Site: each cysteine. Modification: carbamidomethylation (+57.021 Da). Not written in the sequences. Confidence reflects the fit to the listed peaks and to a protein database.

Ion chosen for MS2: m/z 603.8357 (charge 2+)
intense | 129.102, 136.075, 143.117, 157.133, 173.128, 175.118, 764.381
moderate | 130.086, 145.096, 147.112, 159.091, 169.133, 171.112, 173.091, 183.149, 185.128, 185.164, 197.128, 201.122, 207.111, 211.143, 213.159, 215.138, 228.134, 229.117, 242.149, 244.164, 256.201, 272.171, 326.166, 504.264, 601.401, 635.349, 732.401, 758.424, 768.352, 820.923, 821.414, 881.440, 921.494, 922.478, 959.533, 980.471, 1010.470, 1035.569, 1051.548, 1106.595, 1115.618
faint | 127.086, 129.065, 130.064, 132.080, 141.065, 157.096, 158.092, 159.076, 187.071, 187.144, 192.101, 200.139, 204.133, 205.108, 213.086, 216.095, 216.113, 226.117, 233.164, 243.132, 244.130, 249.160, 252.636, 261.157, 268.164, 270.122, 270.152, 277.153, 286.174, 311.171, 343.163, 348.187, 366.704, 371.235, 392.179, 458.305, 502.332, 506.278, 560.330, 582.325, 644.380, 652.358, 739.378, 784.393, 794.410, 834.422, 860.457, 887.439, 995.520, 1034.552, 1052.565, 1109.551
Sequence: TALYNWLVAR, confident
Molecular formula: C57H87N15O14 | Monoisotopic mass: 1205.6557 Da | Precursor error: +1.0 ppm | Bond coverage: 6 of 9 | From protein: Glutamyl/glutaminyl-tRNA synthetase class Ib catalytic domain-containing protein (PTTT1_LOCUS34733, A0A8J9T7Y9) | Location: 88-97 | Taxon: Phaeodactylum tricornutum | Measured neutral mass: 1205.657 Da | Order not shown by the fragments: T1-A2, L7-A9
Peak annotations: 175.118 is y1; 458.305 is y4; 644.380 is y5; 758.424 is y6; 921.494 is y7; 1034.552 is y8; 173.091 is b2; 286.174 is b3; 158.092 is y1-NH3; 268.164 is b3-H2O; 145.096 is a2; 136.075 is Imm-Y; 159.091 is Imm-W

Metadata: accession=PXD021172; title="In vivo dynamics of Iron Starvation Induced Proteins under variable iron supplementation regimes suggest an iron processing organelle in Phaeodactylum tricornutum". The origin of the sample is Phaeodactylum tricornutum. The protease here was trypsin. Data acquired on Q Exactive Plus.